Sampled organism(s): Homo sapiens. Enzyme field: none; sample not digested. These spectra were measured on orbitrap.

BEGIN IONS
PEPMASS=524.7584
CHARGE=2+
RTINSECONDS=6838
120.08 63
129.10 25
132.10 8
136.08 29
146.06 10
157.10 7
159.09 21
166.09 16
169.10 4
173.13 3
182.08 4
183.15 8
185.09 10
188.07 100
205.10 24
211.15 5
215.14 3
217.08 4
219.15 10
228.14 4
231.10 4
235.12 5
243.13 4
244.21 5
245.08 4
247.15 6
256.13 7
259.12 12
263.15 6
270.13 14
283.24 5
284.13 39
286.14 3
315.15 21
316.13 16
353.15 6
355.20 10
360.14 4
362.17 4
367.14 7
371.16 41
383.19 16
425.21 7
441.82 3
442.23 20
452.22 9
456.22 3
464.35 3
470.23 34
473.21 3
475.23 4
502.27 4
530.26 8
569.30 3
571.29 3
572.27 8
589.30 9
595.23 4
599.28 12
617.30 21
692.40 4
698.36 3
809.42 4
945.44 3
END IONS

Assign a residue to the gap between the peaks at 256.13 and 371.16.
The two peaks differ by 115.03; this matches aspartate (D), residue mass 115.03.

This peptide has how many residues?
9 residues in total.

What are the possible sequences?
{"SPADVFVQW": "99%"}

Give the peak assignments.
y1 at 205.10 | b2 at 185.09 | b3 at 256.13 | b4 at 371.16 | b5 at 470.23 | b6 at 617.30 | y2-H2O at 315.15 | y2-NH3 at 316.13 | b4-H2O at 353.15 | b5-H2O at 452.22 | b6-H2O at 599.28 | b7-H2O at 698.36 | a2 at 157.10 | a3 at 228.14 | a5 at 442.23 | a6 at 589.30 | int. PAD at 284.13 | int. ADV at 286.14 | int. DVF at 362.17 | int. PADV at 383.19 | int. PADVF at 530.26 | immonium F at 120.08 | immonium W at 159.09

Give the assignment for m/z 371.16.
The signal at m/z 371.16 is annotated b4: the first 4 residues (SPAD), charge 1+.

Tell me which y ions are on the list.
y1.